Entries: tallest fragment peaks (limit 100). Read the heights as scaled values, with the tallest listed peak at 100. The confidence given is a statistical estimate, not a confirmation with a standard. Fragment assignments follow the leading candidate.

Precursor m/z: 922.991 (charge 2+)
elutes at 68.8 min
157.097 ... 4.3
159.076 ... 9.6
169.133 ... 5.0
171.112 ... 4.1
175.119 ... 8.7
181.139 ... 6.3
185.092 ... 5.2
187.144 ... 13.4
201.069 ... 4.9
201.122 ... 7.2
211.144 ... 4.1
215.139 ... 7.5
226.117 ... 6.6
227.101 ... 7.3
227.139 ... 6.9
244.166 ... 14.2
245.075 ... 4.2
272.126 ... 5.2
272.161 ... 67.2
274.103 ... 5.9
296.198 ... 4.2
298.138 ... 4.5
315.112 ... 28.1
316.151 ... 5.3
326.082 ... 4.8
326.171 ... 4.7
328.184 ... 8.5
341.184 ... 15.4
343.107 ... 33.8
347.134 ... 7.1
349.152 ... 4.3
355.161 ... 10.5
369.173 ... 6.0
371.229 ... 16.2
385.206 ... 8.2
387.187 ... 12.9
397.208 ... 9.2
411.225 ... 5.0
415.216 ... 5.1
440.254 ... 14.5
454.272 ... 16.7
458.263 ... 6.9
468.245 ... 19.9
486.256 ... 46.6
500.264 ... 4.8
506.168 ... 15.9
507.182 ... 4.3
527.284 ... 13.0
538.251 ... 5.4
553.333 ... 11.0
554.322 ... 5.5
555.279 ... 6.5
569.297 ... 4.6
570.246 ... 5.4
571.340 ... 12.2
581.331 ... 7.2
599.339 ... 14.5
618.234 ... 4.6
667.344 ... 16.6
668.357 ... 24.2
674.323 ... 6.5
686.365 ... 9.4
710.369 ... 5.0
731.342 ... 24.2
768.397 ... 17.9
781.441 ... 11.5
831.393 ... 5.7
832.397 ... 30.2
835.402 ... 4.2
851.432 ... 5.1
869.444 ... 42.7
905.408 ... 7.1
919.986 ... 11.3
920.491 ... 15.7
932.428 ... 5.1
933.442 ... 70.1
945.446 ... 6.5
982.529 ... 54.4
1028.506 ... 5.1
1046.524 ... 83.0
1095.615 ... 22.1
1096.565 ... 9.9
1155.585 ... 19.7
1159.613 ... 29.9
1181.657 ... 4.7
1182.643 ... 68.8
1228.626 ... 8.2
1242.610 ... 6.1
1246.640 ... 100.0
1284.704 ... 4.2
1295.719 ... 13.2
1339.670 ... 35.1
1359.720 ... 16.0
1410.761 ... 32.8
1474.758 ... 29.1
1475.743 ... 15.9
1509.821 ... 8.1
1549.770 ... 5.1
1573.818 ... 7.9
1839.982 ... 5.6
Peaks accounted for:
* 159.076 = b2
* 171.112 = internal GI
* 181.139 = y1
* 187.144 = internal LT-CO
* 201.122 = internal IS
* 215.139 = internal LT
* 244.166 = a3
* 272.161 = b3
* 298.138 = internal DIS-H2O
* 316.151 = internal DIS
* 328.184 = internal IVD
* 371.229 = b4
* 385.206 = internal GIVD
* 415.216 = internal VDIS
* 440.254 = y4
* 458.263 = a5
* 468.245 = b5-H2O
* 486.256 = b5
* 527.284 = y5
* 581.331 = b6-H2O
* 599.339 = b6
* 667.344 = y7-CH4SO
* 668.357 = b7-H2O
* 674.323 = y6
* 686.365 = b7
* 731.342 = y7
* 768.397 = y8-CH4SO
* 781.441 = b8-H2O
* 832.397 = y8
* 869.444 = y9-CH4SO
* 933.442 = y9
* 982.529 = y10-CH4SO
* 1028.506 = y10-H2O
* 1046.524 = y10
* 1095.615 = y11-CH4SO
* 1159.613 = y11
* 1182.643 = y12-CH4SO
* 1228.626 = y12-H2O
* 1246.640 = y12
* 1295.719 = y13-CH4SO
* 1359.720 = y13
* 1410.761 = y14-CH4SO
* 1474.758 = y14
* 1509.821 = y15-CH4SO
* 1573.818 = y15
Match: TGIVDISILTTGM[Oxidation]SATSR[Label:13C(6)]
Match probability: 99%
Other candidates: none found
Chemical formula: C70[13C]6H135N21O29S; Intensity explained: 68%; Protein: DNA replication licensing factor MCM4 (MCM4, P33991)

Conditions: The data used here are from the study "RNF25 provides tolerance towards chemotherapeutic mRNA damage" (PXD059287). The sample material stems from Homo sapiens. Conditions of this sample: strain: HAP1; material: cells; dose: 5 µM; time: 4 hours; extract: diGly (ubiquitin remnant) peptide enrichment. The protein sample was treated with trypsin for digestion. The mass spectrometer used was Q Exactive Plus, with HCD as the fragmentation method.